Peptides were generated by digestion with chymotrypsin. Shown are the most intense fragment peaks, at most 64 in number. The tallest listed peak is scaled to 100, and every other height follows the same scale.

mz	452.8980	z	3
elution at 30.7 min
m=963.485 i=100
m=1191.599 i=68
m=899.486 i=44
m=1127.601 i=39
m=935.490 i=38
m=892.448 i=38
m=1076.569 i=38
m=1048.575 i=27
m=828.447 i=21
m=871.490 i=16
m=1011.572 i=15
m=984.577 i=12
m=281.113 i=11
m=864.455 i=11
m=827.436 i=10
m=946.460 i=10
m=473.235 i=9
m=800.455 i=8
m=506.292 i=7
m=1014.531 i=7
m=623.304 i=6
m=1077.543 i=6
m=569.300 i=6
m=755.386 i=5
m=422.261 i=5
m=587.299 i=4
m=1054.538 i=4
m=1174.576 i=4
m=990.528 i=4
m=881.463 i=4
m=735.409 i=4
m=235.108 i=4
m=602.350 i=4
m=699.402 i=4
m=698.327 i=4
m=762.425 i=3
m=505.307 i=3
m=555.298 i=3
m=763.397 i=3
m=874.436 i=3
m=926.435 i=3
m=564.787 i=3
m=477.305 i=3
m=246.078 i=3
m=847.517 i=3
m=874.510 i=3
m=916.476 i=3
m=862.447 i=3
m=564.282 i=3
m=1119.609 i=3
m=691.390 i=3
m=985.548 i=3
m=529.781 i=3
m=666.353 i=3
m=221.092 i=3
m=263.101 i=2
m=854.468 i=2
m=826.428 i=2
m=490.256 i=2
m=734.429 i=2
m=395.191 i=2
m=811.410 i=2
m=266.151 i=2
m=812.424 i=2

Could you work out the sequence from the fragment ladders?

Precursor neutral mass is 1355.672 Da (m/z 452.8980, charge state 3+).

Reading the b ions from the N-terminus, with a proton (1.007) as the start:
b? 422.261: +421.254 = an unresolved gap
b? 569.300: +147.039 = M(+15.99)
b? 666.353: +97.053 = P
b? 763.397: +97.044 = P
b? 892.448: +129.051 = E
b? 963.485: +71.037 = A
b? 1076.569: +113.084 = L/I
b? 1191.599: +115.030 = D
Whole peptide (MH+, less water) minus the last b ion: 147.07 = F

These singly charged ions give only part of the sequence: [gap 421.254]M[Oxidation]PPEALDF. Each L may be isoleucine.

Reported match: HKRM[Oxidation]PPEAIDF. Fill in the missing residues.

- HKR: calculated 421.255, observed 421.254
The peptide's calculated mass is 1355.666 Da.

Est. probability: 0.99
Matched peaks:
| m/z | ion |
|---|---|
| 281.113 | y2 +DF |
| 422.261 | b3 +HKR |
| 569.300 | b4 +M[Oxidation] |
| 666.353 | b5 +P |
| 763.397 | b6 +P |
| 892.448 | b7 +E |
| 963.485 | b8 +A |
| 1076.569 | b9 +I |
| 1191.599 | b10 +D |
| 263.101 | y2-H2O |
| 602.350 | b5-CH4SO |
| 699.402 | b6-CH4SO |
| 828.447 | b7-CH4SO |
| 874.436 | b7-H2O |
| 899.486 | b8-CH4SO |
| 946.460 | b8-NH3 |
| 473.235 | b8-H2O++ |
| 529.781 | b9-H2O++ |
| 1127.601 | b10-CH4SO |
| 1174.576 | b10-NH3 |
| 587.299 | b10-H2O++ |
| 735.409 | a6 |
| 864.455 | a7 |
| 935.490 | a8 |
| 1048.575 | a9 |
| 395.191 | internal PPEA |
| 623.304 | internal PPEAID |